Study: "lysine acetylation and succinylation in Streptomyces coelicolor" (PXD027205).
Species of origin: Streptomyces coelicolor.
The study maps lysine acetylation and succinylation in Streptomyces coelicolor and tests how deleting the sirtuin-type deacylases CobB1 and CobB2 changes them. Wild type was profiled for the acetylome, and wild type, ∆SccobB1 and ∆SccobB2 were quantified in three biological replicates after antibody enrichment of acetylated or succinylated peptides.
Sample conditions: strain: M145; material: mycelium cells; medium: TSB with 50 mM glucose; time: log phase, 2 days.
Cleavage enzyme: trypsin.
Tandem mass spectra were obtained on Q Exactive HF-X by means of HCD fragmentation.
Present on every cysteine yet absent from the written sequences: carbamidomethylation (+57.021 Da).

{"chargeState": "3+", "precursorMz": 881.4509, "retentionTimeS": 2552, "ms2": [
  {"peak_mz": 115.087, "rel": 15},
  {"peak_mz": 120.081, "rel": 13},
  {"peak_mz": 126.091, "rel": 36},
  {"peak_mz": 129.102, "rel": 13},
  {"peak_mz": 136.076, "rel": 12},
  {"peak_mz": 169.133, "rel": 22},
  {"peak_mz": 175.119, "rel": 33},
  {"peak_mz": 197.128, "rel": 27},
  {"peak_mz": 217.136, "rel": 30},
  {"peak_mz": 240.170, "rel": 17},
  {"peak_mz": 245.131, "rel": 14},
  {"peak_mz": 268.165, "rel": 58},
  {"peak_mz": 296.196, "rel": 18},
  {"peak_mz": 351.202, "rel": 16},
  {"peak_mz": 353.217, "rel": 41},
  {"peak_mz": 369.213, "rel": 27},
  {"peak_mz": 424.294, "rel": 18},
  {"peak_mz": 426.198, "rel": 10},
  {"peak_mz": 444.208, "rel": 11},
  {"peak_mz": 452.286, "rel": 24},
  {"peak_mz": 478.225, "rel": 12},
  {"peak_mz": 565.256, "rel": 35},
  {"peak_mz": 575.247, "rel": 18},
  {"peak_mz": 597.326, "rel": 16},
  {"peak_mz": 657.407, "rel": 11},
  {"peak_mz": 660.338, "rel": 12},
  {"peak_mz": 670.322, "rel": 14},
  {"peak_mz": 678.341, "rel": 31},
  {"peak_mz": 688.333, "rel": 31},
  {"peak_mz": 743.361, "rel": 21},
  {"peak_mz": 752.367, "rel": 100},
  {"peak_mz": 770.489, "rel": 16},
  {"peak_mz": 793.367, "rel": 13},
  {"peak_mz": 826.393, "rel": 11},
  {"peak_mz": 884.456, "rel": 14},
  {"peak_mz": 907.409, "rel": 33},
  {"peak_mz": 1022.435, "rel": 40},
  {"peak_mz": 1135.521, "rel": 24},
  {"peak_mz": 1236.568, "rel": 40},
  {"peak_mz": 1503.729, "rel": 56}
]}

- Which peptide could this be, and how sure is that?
    MLSDAGLPVVGVPK(ac)TIDNDISSTDR	0.99

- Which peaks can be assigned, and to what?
    175.119 y1
  478.225 y4
  565.256 y5
  678.341 y6
  793.367 y7
  907.409 y8
  1022.435 y9
  1135.521 y10
  1236.568 y11
  1503.729 y13
  752.367 y13++
  245.131 b2
  575.247 b6
  688.333 b7
  884.456 b9
  743.361 y13-H2O++
  670.322 b7-H2O
  217.136 a2
  660.338 a7
  169.133 internal PV-CO
  197.128 internal PV
  240.170 internal PK(ac)-CO
  268.165 internal PK(ac)
  296.196 internal PVV
  351.202 internal PK(ac)T-H2O
  353.217 internal PVVG
  369.213 internal PK(ac)T
  444.208 internal TIDN
  452.286 internal PVVGV
  597.326 internal PK(ac)TID
  126.091 imm(K(ac)-NH3)

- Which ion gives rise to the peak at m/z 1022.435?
  mz=1022.435; ion=y9; description=the last 9 residues (DNDISSTDR), charge 1+

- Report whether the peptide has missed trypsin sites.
  There are none.